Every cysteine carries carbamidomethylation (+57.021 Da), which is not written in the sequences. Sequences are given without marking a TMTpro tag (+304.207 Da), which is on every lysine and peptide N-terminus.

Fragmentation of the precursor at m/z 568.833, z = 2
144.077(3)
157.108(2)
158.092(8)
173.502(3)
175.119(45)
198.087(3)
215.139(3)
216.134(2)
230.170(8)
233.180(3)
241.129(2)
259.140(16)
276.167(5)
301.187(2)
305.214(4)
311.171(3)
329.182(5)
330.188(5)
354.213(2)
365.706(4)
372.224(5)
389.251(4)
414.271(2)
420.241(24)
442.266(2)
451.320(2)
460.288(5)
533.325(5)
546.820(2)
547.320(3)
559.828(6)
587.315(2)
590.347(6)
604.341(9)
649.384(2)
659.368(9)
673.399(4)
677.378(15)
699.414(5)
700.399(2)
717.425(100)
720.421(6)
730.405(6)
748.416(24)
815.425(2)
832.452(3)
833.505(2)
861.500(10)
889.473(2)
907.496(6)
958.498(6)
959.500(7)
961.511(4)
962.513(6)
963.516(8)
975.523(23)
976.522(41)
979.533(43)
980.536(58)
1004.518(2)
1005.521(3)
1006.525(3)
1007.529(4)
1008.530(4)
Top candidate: DIGSALTR
Chance of being right: 99%
Close rivals: n/a
Calculated monoisotopic mass: 1135.6522 Da; Intensity explained: 55%; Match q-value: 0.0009; From protein: MTSS I-BAR domain containing 2 (Mtss2, D4A3S6); Protein positions: 73-80; Observed mass: 1135.651 Da; Residues the ladder does not order: none
Explained peaks: 157.108 = y1-H2O | 158.092 = y1-NH3 | 175.119 = y1 | 215.139 = int(LT) | 259.140 = y2-NH3 | 276.167 = y2 | 305.214 = cleaved tag | 329.182 = int(IGSA) | 372.224 = y3-NH3 | 389.251 = y3 | 420.241 = b1 | 460.288 = y4 | 533.325 = b2 | 547.320 = y5 | 559.828 = precursor-H2O²⁺ | 587.315 = y6-NH3 | 590.347 = b3 | 604.341 = y6 | 649.384 = a4 | 659.368 = b4-H2O | 677.378 = b4 | 699.414 = y7-H2O | 700.399 = y7-NH3 | 717.425 = y7 | 720.421 = a5 | 730.405 = b5-H2O | 748.416 = b5 | 833.505 = a6 | 861.500 = b6

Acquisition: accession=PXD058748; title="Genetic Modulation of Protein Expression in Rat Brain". organism=Rattus norvegicus. Sample conditions: material: whole brain. The protease used was trypsin. These are HCD spectra acquired on Orbitrap Fusion.